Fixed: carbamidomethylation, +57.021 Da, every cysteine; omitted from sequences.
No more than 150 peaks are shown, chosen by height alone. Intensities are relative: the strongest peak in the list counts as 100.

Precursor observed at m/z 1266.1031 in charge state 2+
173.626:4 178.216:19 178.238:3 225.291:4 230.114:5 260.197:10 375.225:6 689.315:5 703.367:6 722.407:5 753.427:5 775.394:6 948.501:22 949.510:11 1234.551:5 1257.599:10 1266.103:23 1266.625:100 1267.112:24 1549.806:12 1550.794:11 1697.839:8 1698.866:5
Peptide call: TQGSSTSWFGSNQSKPEFTVDLK
How sure: strong
Modified residues: none | Molecular formula: C111H167N29O39 | Calculated mass: 2530.1976 Da | Bonds covered: 7 of 22 | Source protein: Rho GTPase-activating protein 12 (ARHGAP12, Q8IWW6) | Location: 503-525 | Neutral mass: 2530.192 Da | Stretches of unproven order: T1-Q2, G3-F9, G10-S11, N12-K15, P16-E17, F18-V20, L22-K23
Assignments:
1266.10 → parent++
948.50 → y8
1549.81 → y14
949.51 → y8 M+1
260.20 → y2
1257.60 → parent-NH3++
375.23 → y3
775.39 → y14++
703.37 → y12++
689.32 → internal-PEFTVD
230.11 → b2
722.41 → y6

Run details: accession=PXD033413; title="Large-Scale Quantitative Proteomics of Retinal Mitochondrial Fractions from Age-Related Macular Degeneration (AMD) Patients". Organism: Homo sapiens. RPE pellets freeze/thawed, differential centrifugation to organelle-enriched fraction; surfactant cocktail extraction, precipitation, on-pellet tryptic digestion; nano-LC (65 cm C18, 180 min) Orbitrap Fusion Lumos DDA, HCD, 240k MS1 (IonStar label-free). Conditions of this sample: material: retinal pigment epithelium, organelle-enriched fraction; clinical group: early AMD (Minnesota Grading System stage 2). The protease used was trypsin. Instrument | Orbitrap Fusion Lumos.